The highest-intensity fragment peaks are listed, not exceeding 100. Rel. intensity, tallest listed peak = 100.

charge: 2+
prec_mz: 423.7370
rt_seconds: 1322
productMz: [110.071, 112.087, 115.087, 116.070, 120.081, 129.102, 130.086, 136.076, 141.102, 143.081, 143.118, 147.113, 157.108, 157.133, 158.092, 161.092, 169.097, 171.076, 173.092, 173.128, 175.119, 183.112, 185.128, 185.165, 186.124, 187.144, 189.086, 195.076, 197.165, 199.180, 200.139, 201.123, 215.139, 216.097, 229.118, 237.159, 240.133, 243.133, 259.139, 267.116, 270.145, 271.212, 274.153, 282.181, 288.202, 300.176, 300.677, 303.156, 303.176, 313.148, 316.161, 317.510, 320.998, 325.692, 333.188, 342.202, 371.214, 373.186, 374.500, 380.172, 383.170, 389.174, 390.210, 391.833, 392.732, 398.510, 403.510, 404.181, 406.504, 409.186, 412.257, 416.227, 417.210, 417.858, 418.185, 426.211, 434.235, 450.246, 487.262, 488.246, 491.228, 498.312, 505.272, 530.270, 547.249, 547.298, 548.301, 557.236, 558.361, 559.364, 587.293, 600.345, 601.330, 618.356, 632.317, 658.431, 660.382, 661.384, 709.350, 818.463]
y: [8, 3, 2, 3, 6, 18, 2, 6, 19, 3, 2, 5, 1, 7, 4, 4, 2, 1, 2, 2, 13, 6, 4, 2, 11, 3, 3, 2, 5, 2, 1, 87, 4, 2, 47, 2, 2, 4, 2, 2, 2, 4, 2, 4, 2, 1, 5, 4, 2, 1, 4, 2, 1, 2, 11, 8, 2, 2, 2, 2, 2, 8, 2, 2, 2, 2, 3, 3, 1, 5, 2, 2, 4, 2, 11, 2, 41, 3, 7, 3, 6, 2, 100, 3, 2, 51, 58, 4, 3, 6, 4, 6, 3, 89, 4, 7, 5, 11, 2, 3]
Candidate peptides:
  DLLATGTR - 0.99
Mods: none | Molecular formula: C35H63N11O13 | Calculated mass: 845.4607 Da | Precursor error: -1.5 ppm | Matched intensity: 54% | Backbone bonds with an ion: 5 of 7 | Protein: Kinesin-like protein KIFC1 (KIFC1, Q9BW19) | Observed mass: 845.459 Da | Stretches of unproven order: D1-L2, G6-T7
Peak annotations:
* 112.087 = immonium R-17
* 157.108 = y1-18
* 157.133 = int LA-28
* 158.092 = y1-17
* 173.092 = int AT
* 175.119 = y1
* 185.128 = int LA
* 201.123 = a2
* 229.118 = b2
* 259.139 = y2-17
* 300.677 = y6-18(2+)
* 316.161 = y3-17
* 333.188 = y3
* 342.202 = b3
* 416.227 = y4-18
* 417.210 = y4-17
* 434.235 = y4
* 487.262 = y5-18
* 488.246 = y5-17
* 505.272 = y5
* 600.345 = y6-18
* 601.330 = y6-17
* 618.356 = y6

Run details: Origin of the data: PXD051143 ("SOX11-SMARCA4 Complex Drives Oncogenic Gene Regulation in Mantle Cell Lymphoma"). Sample: Homo sapiens. Sample conditions: strain: JVM2; material: nuclear protein extract; genotype: BioID2-SOX11 fusion; treatment: doxycycline 0.1 ug/mL and biotin 50 uM; time: 24 h; extract: streptavidin pull-down of biotinylated proteins. The proteins underwent trypsin digestion. Run on Orbitrap Fusion Lumos, fragmented with HCD.